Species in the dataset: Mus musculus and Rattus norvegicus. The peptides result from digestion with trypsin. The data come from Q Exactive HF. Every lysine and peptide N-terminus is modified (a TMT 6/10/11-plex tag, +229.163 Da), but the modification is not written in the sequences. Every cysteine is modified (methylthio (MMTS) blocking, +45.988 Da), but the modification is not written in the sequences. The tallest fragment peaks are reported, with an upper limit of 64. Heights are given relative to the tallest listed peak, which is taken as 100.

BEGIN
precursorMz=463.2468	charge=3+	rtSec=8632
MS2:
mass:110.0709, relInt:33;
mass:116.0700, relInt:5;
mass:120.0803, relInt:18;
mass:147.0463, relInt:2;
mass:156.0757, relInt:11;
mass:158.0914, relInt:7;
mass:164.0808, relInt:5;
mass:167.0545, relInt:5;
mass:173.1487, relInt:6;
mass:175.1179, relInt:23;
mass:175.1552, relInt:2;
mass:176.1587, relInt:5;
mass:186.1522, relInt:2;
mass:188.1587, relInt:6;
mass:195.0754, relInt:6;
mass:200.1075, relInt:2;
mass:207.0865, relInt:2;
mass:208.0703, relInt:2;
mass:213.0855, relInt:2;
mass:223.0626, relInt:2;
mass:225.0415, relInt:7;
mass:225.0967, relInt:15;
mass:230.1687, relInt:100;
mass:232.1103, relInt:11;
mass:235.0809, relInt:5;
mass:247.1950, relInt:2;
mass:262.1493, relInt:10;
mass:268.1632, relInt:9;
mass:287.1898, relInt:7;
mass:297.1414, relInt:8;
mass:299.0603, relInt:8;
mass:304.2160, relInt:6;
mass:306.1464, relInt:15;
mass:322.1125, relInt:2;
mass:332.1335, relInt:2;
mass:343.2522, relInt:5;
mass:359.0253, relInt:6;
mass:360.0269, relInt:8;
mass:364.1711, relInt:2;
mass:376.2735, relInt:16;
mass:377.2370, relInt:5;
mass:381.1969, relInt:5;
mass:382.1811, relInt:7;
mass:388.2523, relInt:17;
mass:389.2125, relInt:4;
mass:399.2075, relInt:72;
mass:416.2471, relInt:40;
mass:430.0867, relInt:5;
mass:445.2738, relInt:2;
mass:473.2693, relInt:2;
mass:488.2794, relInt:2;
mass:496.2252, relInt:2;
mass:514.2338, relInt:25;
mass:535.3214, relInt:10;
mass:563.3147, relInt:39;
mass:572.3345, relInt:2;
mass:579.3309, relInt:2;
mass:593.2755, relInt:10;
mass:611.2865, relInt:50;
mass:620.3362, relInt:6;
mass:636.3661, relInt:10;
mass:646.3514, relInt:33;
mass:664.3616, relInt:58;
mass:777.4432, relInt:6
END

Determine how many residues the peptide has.
A total of 9 residues.

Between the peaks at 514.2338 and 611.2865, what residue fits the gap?
Peak-to-peak difference 97.0527; matches proline (P), residue mass 97.0528.

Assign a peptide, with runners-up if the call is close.
WFTIPDHSR, 99%

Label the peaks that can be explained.
immonium H = 110.07, immonium F = 120.08, y1-NH3 = 158.09, y1 = 175.12, y3++ = 200.11, int HS-H2O = 207.09, int PD = 213.09, int HS = 225.10, cleaved tag = 230.17, y2 = 262.15, y5-H2O++ = 297.14, y5++ = 306.15, y3-H2O = 381.20, y3-NH3 = 382.18, a1 = 388.25, y3 = 399.21, b1 = 416.25, y4-H2O = 496.23, y4 = 514.23, a2 = 535.32, b2 = 563.31, y5-H2O = 593.28, y5 = 611.29, a3 = 636.37, b3-H2O = 646.35, b3 = 664.36, b4 = 777.44

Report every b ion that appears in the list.
b1, b2, b3 and b4.

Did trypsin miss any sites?
None.